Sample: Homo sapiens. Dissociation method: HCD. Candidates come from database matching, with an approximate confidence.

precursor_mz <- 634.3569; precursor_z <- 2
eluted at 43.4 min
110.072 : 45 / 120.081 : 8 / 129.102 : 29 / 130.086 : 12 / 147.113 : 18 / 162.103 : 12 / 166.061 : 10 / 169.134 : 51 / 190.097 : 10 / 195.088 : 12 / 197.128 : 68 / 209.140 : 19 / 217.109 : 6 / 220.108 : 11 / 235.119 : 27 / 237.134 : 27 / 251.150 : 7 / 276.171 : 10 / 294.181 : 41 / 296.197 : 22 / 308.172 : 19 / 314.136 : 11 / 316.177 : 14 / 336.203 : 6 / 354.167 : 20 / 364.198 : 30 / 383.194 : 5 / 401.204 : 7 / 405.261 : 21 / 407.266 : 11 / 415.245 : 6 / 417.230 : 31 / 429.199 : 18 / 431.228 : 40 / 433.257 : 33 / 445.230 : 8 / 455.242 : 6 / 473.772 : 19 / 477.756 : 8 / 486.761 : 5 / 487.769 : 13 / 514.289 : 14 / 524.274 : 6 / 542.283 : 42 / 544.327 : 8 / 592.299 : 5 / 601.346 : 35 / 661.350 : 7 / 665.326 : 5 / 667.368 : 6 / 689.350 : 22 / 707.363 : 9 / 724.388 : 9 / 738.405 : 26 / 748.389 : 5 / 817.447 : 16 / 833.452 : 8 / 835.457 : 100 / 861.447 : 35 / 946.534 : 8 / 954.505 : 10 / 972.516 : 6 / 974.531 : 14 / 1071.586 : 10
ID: PVVHPHGHIFK (99%)
Modified residues: none; Calculated mass: 1266.6986 Da; Bond coverage: 9 of 10; Source protein: Tubulin--tyrosine ligase-like protein 12 (TTLL12, Q14166); Precursor neutral mass: 1266.699 Da; Order taken from the database: P1-V2
Peak labels:
110.072 : 45 "imm H" / 120.081 : 8 "imm F" / 129.102 : 29 "y(1)-H2O" / 130.086 : 12 "y(1)-NH3" / 147.113 : 18 "y(1)" / 162.103 : 12 "unassigned" / 166.061 : 10 "unassigned" / 169.134 : 51 "a(2)" / 190.097 : 10 "unassigned" / 195.088 : 12 "internal HG" / 197.128 : 68 "b(2)" / 209.140 : 19 "internal VH-CO" / 217.109 : 6 "unassigned" / 220.108 : 11 "unassigned" / 235.119 : 27 "internal HP" / 237.134 : 27 "internal VH" / 251.150 : 7 "internal HI" / 276.171 : 10 "y(2)-H2O" / 294.181 : 41 "y(2)" / 296.197 : 22 "b(3)" / 308.172 : 19 "internal GHI" / 314.136 : 11 "unassigned" / 316.177 : 14 "unassigned" / 336.203 : 6 "internal VVH" / 354.167 : 20 "unassigned" / 364.198 : 30 "unassigned" / 383.194 : 5 "unassigned" / 401.204 : 7 "unassigned" / 405.261 : 21 "a(4)" / 407.266 : 11 "y(3)" / 415.245 : 6 "b(4)-H2O" / 417.230 : 31 "unassigned" / 429.199 : 18 "internal HPHG" / 431.228 : 40 "b(8) 2+" / 433.257 : 33 "b(4)" / 445.230 : 8 "internal HGHI" / 455.242 : 6 "internal GHIF" / 473.772 : 19 "unassigned" / 477.756 : 8 "unassigned" / 486.761 : 5 "y(8) 2+" / 487.769 : 13 "b(9) 2+" / 514.289 : 14 "unassigned" / 524.274 : 6 "unassigned" / 542.283 : 42 "internal PHGHI" / 544.327 : 8 "y(4)" / 592.299 : 5 "unassigned" / 601.346 : 35 "y(5)" / 661.350 : 7 "unassigned" / 665.326 : 5 "unassigned" / 667.368 : 6 "b(6)" / 689.350 : 22 "internal PHGHIF" / 707.363 : 9 "unassigned" / 724.388 : 9 "b(7)" / 738.405 : 26 "y(6)" / 748.389 : 5 "unassigned" / 817.447 : 16 "unassigned" / 833.452 : 8 "a(8)" / 835.457 : 100 "y(7)" / 861.447 : 35 "b(8)" / 946.534 : 8 "a(9)" / 954.505 : 10 "unassigned" / 972.516 : 6 "y(8)" / 974.531 : 14 "b(9)" / 1071.586 : 10 "y(9)"